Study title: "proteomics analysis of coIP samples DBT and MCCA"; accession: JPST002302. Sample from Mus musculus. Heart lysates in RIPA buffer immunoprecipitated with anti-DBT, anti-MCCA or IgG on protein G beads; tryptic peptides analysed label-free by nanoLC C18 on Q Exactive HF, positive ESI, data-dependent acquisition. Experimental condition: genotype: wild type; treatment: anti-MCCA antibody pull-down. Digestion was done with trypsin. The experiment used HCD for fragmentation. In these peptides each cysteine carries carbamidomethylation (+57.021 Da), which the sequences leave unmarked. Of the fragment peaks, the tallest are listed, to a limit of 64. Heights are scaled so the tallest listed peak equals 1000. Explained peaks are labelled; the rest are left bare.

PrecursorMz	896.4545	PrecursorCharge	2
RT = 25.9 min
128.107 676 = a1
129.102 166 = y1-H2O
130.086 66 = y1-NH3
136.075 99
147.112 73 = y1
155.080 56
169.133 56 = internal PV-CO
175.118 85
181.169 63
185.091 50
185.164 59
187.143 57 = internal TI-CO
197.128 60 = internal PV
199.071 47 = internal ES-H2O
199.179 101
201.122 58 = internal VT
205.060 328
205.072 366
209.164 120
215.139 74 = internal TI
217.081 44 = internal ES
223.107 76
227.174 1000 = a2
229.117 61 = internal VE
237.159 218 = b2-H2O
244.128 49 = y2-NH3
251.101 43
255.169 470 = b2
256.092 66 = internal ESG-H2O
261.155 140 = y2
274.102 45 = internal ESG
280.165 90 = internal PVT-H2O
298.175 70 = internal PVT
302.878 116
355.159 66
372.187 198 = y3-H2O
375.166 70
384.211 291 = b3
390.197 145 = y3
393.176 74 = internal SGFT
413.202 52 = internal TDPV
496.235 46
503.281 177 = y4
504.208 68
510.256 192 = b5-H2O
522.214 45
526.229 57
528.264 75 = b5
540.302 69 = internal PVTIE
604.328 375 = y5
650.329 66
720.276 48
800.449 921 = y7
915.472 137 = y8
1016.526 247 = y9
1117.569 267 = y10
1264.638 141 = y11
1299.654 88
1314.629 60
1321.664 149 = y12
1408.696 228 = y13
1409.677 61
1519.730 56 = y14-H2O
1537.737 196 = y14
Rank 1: [Acetyl]-LVESGFTTDPVTIENK
Conf.: leaning, 75%